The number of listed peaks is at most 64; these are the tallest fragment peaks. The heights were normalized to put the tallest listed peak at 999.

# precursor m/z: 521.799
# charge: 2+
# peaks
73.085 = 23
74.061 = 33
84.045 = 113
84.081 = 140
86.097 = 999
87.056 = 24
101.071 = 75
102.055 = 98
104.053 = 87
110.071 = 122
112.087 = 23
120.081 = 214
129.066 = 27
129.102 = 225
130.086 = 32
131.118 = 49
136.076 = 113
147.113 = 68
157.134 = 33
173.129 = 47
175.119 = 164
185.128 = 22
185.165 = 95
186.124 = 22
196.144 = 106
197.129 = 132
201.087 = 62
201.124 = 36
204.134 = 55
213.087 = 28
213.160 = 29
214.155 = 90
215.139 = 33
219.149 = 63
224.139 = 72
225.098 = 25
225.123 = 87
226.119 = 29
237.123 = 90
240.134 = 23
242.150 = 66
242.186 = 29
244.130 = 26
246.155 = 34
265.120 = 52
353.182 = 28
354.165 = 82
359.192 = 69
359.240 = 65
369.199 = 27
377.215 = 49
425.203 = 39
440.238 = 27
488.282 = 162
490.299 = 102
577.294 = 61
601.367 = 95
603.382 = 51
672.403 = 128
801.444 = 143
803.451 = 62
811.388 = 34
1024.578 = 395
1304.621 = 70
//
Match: QLEAIELAR
ID confidence: 99%
Explained intensity: 47% | From protein: Tudor domain-containing protein (NEMVEDRAFT_v1g246510, A7SP53) | Protein positions: 114-122 | Protein's organism: Nematostella vectensis | Measured neutral mass: 1041.583 Da | Order taken from the database: Q1-L2
Ions assigned:
* 84.045 = immonium E-H2O
* 86.097 = immonium L/I
* 101.071 = a1
* 102.055 = immonium E
* 112.087 = immonium R-NH3
* 157.134 = internal-AI-CO
* 175.119 = y1
* 185.128 = internal-AI
* 201.087 = internal-EA
* 214.155 = a2
* 224.139 = b2-H2O
* 225.123 = b2-NH3
* 242.150 = b2
* 246.155 = y2
* 353.182 = b3-H2O
* 354.165 = b3-NH3
* 359.240 = y3
* 425.203 = b4-NH3
* 488.282 = y4
* 601.367 = y5
* 672.403 = y6
* 801.444 = y7

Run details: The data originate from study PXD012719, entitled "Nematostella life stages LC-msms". The analysed material came from Nematostella vectensis. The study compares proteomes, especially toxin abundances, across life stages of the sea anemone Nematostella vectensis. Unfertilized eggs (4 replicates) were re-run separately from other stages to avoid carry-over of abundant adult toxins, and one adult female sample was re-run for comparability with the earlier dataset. The peptides result from digestion with trypsin. The instrument in this experiment was Q Exactive. Fragments with a clear isotope pattern were recalculated as singly charged ions.